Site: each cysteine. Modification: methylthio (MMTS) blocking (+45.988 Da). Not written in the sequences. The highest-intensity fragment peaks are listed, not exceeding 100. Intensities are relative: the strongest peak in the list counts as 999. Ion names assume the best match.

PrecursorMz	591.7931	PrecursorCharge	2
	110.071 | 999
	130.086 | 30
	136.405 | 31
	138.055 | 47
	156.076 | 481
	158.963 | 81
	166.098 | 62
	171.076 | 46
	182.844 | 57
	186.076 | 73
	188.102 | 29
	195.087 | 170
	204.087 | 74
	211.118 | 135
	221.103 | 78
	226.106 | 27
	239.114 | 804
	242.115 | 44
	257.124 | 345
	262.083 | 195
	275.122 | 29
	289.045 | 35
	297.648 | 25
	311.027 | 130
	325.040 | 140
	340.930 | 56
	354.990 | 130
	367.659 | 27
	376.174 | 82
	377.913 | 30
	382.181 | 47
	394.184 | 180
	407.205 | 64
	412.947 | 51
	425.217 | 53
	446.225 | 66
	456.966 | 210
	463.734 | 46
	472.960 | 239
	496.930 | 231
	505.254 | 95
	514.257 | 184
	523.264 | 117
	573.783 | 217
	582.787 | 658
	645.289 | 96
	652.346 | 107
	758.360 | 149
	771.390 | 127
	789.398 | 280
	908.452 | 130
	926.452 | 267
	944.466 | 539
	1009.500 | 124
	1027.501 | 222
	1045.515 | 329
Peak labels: {"110.07": "imm. H", "156.08": "y1+", "211.12": "a2+", "221.10": "b2-H2O+", "239.11": "b2+", "257.12": "y2+", "376.17": "y3-H2O+", "394.18": "y3+", "407.21": "b4-H2O+", "425.22": "b4+", "463.73": "b8++", "505.25": "b9-H2O++", "514.26": "b9++", "523.26": "y9++", "582.79": "parent-H2O++", "645.29": "y5+", "652.35": "b6+", "758.36": "y6+", "771.39": "b7-H2O+", "789.40": "b7+", "908.45": "b8-H2O+", "926.45": "b8+", "944.47": "y8+", "1009.50": "b9-H2O+", "1027.50": "b9+", "1045.52": "y9+"}
Top candidate: HTSVINHHTH - firm, 99%
Mods: none
Cleavages seen: 8 of 9
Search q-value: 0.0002
Taxon: Heligmosomoides polygyrus
Measured neutral mass: 1181.572 Da
Specificity: one end was not made by the enzyme

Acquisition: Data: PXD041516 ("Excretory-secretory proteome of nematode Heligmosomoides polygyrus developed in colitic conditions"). Source organism: Heligmosomoides polygyrus bakeri. The sample: material: excretory-secretory products; time: L4 stage (6 days post infection). Digestion protease: trypsin. The mass spectrometer was LTQ Orbitrap Elite.